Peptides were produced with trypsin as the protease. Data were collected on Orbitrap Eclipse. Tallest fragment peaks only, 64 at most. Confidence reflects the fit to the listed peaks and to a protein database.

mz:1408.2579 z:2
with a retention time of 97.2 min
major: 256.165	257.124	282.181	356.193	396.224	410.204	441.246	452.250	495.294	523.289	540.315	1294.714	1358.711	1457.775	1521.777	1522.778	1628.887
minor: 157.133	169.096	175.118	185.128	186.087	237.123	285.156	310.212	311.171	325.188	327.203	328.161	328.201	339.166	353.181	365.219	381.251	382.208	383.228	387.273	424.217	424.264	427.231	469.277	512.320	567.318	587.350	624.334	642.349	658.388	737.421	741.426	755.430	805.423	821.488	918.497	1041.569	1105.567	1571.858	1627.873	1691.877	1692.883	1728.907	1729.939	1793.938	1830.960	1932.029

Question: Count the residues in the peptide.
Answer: 28 residues.

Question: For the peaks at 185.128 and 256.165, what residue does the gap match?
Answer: Spacing 71.037 -> alanine (A), residue mass 71.037.

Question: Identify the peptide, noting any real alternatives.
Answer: ALAANVPAITTTGIYPGVSNVM[+15.9949]AAELVR 99%

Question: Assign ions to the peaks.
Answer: y13-CH4SO at 1294.714; y13 at 1358.711; b6 at 540.315; b6-NH3 at 523.289; y14-CH4SO at 1457.775; y14 iso1 at 1522.778; y14 at 1521.777; b5 at 441.246; b3 at 256.165; internal-AANV at 356.193; y16-CH4SO iso1 at 1628.887; internal-AAN at 257.124; internal-PAI at 282.181; y1 at 175.118; a6 at 512.320; y16-CH4SO at 1627.873; internal-ANV at 285.156; y10 at 1105.567; b5-NH3 at 424.217; y16 iso1 at 1692.883; y3 at 387.273; y10-CH4SO at 1041.569; internal-PA at 169.096; b4 at 327.203; internal-ANVP at 382.208; b9 at 821.488; internal-PAIT at 383.228; y6 at 658.388; y7 at 805.423; internal-VPAI at 381.251; b2 at 185.128; y7-CH4SO at 741.426; internal-AN at 186.087; a2 at 157.133; y5 at 587.350; y16 at 1691.877; internal-NVP at 311.171

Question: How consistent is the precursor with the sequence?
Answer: The computed m/z is 1408.2548; the error is therefore +2.2 ppm.

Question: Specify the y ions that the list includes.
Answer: y1, y3, y5, y6, y7, y10, y13, y14 and y16.

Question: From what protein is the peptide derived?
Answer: Saccharopine dehydrogenase NADP binding domain-containing protein (KIW84_074118, A0A9D4VRV3, Pisum sativum), residues 150 to 177.

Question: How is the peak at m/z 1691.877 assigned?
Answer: The peak at m/z 1691.877 is y16: the last 16 residues (GIYPGVSNVMAAELVR), charge 1+.